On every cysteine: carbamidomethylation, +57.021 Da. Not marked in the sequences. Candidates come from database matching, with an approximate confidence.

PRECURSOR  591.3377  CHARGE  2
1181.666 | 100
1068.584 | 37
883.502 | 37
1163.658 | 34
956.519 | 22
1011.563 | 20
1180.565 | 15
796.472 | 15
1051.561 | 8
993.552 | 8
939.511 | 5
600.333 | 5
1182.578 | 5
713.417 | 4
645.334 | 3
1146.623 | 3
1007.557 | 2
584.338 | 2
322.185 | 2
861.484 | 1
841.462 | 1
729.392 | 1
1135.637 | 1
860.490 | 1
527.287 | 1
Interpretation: IGQSK[+86.0368]IFFR (confidence 0.90)
Monoisotopic mass: 1180.6604 Da
Precursor mass error: +0.3 ppm
Cleavages seen: 8 of 8
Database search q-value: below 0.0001
Measured neutral mass: 1180.661 Da
Annotation:
1181.666 | 100 [p+]
1068.584 | 37 [y8+]
883.502 | 37 [y6+]
1163.658 | 34 [n/a]
956.519 | 22 [n/a]
1011.563 | 20 [y7+]
1180.565 | 15 [n/a]
796.472 | 15 [y5+]
1051.561 | 8 [y8-NH3+]
993.552 | 8 [y7-H2O+]
939.511 | 5 [n/a]
600.333 | 5 [b5+]
1182.578 | 5 [n/a]
713.417 | 4 [b6+]
645.334 | 3 [n/a]
1146.623 | 3 [n/a]
1007.557 | 2 [b8+]
584.338 | 2 [n/a]
322.185 | 2 [y2+]
861.484 | 1 [n/a]
841.462 | 1 [n/a]
729.392 | 1 [n/a]
1135.637 | 1 [n/a]
860.490 | 1 [b7+]
527.287 | 1 [n/a]

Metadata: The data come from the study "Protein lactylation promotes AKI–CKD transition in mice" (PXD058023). Taxonomy: Mus musculus. Sample details: material: kidney. Digestion protease: trypsin. Source instrument: timsTOF Pro. The software merged each recognised isotope cluster into one peak at charge 1.